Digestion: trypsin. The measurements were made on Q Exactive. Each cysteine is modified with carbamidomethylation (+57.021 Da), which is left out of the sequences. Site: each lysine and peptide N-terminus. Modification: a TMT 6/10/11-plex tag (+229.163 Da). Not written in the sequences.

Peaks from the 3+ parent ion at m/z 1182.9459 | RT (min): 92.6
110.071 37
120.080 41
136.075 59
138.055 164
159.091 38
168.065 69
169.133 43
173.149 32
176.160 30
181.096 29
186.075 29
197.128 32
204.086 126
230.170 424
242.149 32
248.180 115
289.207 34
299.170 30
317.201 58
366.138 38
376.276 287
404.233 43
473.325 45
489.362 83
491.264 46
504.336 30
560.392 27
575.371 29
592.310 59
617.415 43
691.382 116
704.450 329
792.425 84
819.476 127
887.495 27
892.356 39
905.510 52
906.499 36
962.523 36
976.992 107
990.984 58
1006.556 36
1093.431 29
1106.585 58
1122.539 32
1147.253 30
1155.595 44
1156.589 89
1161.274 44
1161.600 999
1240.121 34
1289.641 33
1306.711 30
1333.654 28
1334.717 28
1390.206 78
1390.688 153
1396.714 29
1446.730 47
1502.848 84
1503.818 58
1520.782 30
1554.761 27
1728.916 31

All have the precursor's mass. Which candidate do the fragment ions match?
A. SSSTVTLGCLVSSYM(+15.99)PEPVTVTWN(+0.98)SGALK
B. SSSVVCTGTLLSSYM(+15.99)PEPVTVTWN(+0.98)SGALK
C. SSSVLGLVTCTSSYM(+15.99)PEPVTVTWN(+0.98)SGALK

Candidate A: SSSTVTLGCLVSSYM(+15.99)PEPVTVTWN(+0.98)SGALK. Counting the matched b and y ions gives 20 for A, 14 for B and 14 for C.

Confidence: 95%
Fragment ions: imm. Y = 136.08 | imm. W = 159.09 | cleaved tag = 230.17 | int. GAL = 242.15 | a1 = 289.21 | b1 = 317.20 | y1 = 376.28 | b2 = 404.23 | y2 = 489.36 | b3 = 491.26 | y3 = 560.39 | b4 = 592.31 | y4 = 617.42 | b5 = 691.38 | y5 = 704.45 | b6 = 792.43 | y6 = 819.48 | b7-H2O = 887.50 | b7 = 905.51 | b8 = 962.52 | y8 = 1106.59 | y19^2+ = 1156.59 | precursor-CH4SO^3+ = 1161.60 | y10 = 1306.71 | b11 = 1334.72 | y12 = 1502.85 | y14 = 1728.92